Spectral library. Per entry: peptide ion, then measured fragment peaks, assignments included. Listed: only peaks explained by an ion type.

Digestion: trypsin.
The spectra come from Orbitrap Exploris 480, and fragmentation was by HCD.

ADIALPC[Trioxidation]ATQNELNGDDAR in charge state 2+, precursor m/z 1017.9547
mz=157.133 int=55 = internal IA-CO
mz=175.119 int=76 = y1
mz=185.128 int=123 = internal IA
mz=246.156 int=216 = y2
mz=272.160 int=55 = a3
mz=298.213 int=35 = internal IAL
mz=300.155 int=683 = b3
mz=320.090 int=28 = internal PC[Trioxidation]A
mz=343.198 int=74 = a4
mz=353.181 int=27 = b4-H2O
mz=361.183 int=116 = y3
mz=371.192 int=1000 = b4
mz=413.239 int=90 = internal DIAL
mz=421.139 int=32 = internal PC[Trioxidation]AT
mz=456.282 int=200 = a5
mz=476.210 int=38 = y4
mz=484.277 int=284 = b5
mz=533.231 int=184 = y5
mz=549.197 int=42 = internal PC[Trioxidation]ATQ
mz=630.247 int=29 = y6-NH3
mz=647.275 int=262 = y6
mz=760.358 int=179 = y7
mz=767.316 int=26 = y14-H2O++
mz=767.815 int=27 = y14-NH3++
mz=889.399 int=140 = y8
mz=986.414 int=50 = y9-NH3
mz=1003.443 int=415 = y9
mz=1114.482 int=56 = y10-NH3
mz=1131.502 int=192 = y10
mz=1215.517 int=45 = y11-NH3
mz=1232.551 int=515 = y11
mz=1303.587 int=249 = y12
mz=1454.581 int=68 = y13
mz=1533.625 int=83 = y14-H2O
mz=1534.613 int=143 = y14-NH3
mz=1551.634 int=785 = y14
Est. probability: 90%